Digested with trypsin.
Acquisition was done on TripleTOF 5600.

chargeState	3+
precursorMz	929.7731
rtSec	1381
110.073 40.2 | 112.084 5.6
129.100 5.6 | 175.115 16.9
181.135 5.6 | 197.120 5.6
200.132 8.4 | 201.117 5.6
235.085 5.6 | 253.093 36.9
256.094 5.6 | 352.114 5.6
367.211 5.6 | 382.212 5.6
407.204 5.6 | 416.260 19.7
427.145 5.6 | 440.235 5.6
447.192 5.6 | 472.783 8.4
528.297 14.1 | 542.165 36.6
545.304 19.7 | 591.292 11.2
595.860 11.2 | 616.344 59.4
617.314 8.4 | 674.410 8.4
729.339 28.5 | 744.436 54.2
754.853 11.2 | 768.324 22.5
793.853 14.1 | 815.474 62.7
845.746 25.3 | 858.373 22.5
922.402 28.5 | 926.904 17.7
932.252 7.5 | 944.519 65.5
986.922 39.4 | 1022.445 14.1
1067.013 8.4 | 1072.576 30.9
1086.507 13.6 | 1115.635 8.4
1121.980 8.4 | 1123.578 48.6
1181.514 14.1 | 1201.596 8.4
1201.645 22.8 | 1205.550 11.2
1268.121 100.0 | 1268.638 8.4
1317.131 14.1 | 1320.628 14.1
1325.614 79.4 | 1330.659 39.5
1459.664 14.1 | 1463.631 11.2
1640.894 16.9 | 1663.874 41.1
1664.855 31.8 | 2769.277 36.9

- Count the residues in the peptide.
  A total of 22 residues.

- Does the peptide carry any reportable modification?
  Yes. To be listed: propionamide on C3.

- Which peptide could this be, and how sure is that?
  1. HDC[Propionamide]DLLREQFEEEQEAKAELQR, confident, 99%

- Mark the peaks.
  m/z 110.073: immonium H
m/z 235.085: b2-18
m/z 253.093: b2
m/z 416.260: y3
m/z 427.145: b3
m/z 542.165: b4
m/z 545.304: y4
m/z 616.344: y5
m/z 729.339: b11^2
m/z 744.436: y6
m/z 768.324: b6
m/z 793.853: b12^2
m/z 815.474: y7
m/z 845.746: y20^3
m/z 858.373: b13^2
m/z 922.402: b14^2
m/z 944.519: y8
m/z 986.922: b15^2
m/z 1022.445: b16^2
m/z 1067.013: y17^2
m/z 1072.576: y9
m/z 1086.507: b17^2
m/z 1123.578: y18^2
m/z 1201.596: y10
m/z 1268.121: y20^2
m/z 1317.131: y21-17^2
m/z 1325.614: y21^2
m/z 1330.659: y11